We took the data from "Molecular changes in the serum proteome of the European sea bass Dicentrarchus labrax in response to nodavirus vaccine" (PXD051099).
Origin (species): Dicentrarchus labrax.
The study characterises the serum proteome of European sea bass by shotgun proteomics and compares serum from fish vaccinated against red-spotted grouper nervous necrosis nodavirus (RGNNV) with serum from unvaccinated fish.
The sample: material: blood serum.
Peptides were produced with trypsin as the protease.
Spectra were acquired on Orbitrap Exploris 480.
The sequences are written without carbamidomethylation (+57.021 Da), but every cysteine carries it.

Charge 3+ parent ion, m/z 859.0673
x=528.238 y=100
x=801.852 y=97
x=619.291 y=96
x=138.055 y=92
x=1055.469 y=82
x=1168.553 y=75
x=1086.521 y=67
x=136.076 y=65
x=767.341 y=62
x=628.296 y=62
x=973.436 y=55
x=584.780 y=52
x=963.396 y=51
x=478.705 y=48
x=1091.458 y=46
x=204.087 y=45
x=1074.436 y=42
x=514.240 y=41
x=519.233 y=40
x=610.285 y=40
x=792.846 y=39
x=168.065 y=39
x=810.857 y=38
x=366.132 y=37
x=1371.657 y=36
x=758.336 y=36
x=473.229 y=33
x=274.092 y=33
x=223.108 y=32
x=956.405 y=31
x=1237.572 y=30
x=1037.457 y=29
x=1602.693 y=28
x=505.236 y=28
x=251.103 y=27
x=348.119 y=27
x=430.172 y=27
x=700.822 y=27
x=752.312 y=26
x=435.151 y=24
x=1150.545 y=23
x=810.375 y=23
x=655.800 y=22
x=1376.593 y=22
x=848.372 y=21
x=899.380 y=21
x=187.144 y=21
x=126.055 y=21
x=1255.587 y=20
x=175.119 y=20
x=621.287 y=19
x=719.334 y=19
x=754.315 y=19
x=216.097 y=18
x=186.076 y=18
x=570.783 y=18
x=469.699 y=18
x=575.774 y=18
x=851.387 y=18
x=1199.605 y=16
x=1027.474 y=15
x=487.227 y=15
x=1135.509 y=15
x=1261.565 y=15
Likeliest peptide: TLTDHQNYLIDGIQDENNENTK - 0.99
Chemical formula: C107H167N31O43
Monoisotopic mass: 2574.1834 Da
Error: -1.3 ppm
Explained intensity: 28%
Backbone bonds with an ion: 11 of 21
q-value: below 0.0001
Residues whose order the peaks leave open: L2-N7, N17-K22
Ion assignments:
* 1086.521 = b9
* 136.076 = immonium Y
* 973.436 = b8
* 963.396 = y8
* 478.705 = b8-NH3^2
* 1091.458 = y9
* 1074.436 = y9-NH3
* 1371.657 = b12
* 473.229 = y4-H2O
* 956.405 = b8-NH3
* 1237.572 = y21^2
* 810.375 = b7
* 1376.593 = y12
* 848.372 = y7
* 187.144 = a2
* 719.334 = y6
* 1199.605 = b10
* 487.227 = b8^2
* 1261.565 = y11